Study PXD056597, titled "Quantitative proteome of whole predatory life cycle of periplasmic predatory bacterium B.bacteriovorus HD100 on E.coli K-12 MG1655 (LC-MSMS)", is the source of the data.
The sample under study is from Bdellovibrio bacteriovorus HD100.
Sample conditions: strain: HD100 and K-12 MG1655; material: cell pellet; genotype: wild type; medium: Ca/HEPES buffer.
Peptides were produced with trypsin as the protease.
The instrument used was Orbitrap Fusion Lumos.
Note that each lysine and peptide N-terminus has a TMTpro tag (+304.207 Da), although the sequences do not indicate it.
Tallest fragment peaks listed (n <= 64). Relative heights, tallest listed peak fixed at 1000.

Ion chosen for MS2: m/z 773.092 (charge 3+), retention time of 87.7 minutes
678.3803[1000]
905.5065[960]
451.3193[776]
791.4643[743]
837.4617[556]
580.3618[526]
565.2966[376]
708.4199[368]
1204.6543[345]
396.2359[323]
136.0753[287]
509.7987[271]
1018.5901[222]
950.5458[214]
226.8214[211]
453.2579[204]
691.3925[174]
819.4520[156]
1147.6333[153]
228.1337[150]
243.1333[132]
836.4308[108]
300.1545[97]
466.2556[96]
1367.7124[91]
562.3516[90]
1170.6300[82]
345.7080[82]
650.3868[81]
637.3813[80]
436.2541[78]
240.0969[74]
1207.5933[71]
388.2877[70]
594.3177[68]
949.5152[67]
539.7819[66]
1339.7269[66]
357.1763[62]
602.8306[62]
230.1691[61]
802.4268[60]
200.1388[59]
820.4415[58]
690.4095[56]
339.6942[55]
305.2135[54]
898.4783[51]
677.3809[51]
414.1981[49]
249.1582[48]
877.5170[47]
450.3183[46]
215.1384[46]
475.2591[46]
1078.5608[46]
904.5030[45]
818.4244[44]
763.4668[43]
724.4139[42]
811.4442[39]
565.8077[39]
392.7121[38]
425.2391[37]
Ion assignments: 678.3803: b3; 905.5065: b5; 451.3193: y1; 791.4643: b4; 837.4617: y4; 580.3618: y2; 565.2966: b2; 708.4199: y3; 1204.6543: b8; 136.0753: imm Y; 1018.5901: b6; 950.5458: y5; 691.3925: y3-NH3; 819.4520: y4-H2O; 1147.6333: b7; 228.1337: internal IN; 243.1333: internal EI; 300.1545: internal LEG; 1367.7124: b9; 562.3516: y2-H2O; 1170.6300: y7; 345.7080: y3-H2O^2+; 650.3868: a3; 436.2541: b1; 1339.7269: a9; 357.1763: internal NLE; 200.1388: internal IN-CO; 820.4415: y11^2+; 690.4095: y3-H2O; 305.2135: whole tag; 414.1981: internal NLEG; 877.5170: a5; 215.1384: internal EI-CO; 763.4668: a4; 811.4442: y11-H2O^2+
Shortlist: {"MEIINLEGYIEQEK": 0.99}
Calculated mass: 2316.2532 Da
Intensity explained: 77%
Backbone bonds with an ion: 13 of 13
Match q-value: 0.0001
Organism: Bdellovibrio bacteriovorus
Order not fixed by the main ion series: none